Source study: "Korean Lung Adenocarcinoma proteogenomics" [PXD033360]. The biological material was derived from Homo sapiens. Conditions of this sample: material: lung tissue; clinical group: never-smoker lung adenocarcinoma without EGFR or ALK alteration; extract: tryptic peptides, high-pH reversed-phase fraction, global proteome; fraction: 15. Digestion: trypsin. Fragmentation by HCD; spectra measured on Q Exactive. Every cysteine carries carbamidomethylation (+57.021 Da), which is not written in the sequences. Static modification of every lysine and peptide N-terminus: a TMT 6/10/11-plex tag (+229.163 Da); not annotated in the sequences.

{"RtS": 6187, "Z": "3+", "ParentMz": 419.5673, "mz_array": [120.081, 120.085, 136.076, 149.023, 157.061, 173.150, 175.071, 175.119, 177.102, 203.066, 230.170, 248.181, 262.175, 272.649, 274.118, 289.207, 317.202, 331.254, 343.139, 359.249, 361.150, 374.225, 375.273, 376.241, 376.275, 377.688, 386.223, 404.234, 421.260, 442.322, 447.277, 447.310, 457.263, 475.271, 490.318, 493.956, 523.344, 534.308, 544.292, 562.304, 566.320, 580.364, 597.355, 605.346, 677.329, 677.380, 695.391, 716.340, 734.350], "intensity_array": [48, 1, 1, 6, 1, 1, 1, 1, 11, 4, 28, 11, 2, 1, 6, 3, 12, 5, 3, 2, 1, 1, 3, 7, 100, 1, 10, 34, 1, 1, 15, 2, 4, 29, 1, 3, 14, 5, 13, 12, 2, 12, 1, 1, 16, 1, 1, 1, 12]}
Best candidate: SSASDGFK (0.99)
Formula: C49[13C]8H91N11[15N]2O18 | Theoretical neutral mass: 1255.6814 Da | Matched intensity: 85% | Bonds covered: 7 of 7 | Specificity: one end was not made by the enzyme | Order not fixed by the main ion series: none
Annotated peaks:
immonium F: 120.081
SD-CO internal: 175.071
SD internal: 203.066
intact tag: 230.170
y(2)++: 262.175
a(1): 289.207
b(1): 317.202
y(1)-NH3: 359.249
a(2): 376.241
y(1): 376.275
b(2)-H2O: 386.223
b(2): 404.234
a(3): 447.277
b(3)-H2O: 457.263
b(3): 475.271
y(2): 523.344
a(4): 534.308
b(4)-H2O: 544.292
b(4): 562.304
y(3): 580.364
b(5): 677.329
y(4)-H2O: 677.380
y(4): 695.391
b(6)-H2O: 716.340
b(6): 734.350